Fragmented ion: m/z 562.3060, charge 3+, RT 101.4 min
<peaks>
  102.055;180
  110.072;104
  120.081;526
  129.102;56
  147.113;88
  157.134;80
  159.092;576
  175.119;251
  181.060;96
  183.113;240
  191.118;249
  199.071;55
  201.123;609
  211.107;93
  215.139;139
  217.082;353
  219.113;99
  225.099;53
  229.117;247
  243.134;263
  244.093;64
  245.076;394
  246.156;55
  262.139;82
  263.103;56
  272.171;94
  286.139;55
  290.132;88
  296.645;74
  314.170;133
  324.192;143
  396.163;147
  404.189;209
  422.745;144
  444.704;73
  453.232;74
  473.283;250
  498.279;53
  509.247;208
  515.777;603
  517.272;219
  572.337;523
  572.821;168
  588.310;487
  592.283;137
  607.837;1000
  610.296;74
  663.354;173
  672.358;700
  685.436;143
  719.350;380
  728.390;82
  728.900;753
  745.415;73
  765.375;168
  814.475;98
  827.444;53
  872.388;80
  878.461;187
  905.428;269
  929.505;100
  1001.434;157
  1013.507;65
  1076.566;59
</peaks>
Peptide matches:
#1 EVLEALGEVMVSRPR 0.99
Mods: none | Formula: C72H125N21O23S | Bond coverage: 8 of 14 | Protein: ATP-binding cassette sub-family F member 1 (ABCF1, Q8NE71) | Position in protein: 830-844 | Species: Homo sapiens | Neutral mass: 1683.896 Da
Ion assignments:
a1	102.055
y1	175.119
a2	201.123
b2-H2O	211.107
b2	229.117
y2	272.171
internal GEV	286.139
internal LEA	314.170
b3-H2O	324.192
y7++	422.745
b4-H2O	453.232
y4-NH3	498.279
y9++	515.777
y11++	607.837
y12-H2O++	663.354
y12++	672.358
y6-NH3	728.390
y13++	728.900
y6	745.415

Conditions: Origin (species): Homo sapiens. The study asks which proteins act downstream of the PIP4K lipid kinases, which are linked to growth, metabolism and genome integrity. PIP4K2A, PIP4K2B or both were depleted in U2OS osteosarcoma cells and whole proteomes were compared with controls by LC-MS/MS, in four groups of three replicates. Sample details: strain: U2OS; material: cells. Cleavage enzyme: trypsin. The instrument in this experiment was Q Exactive.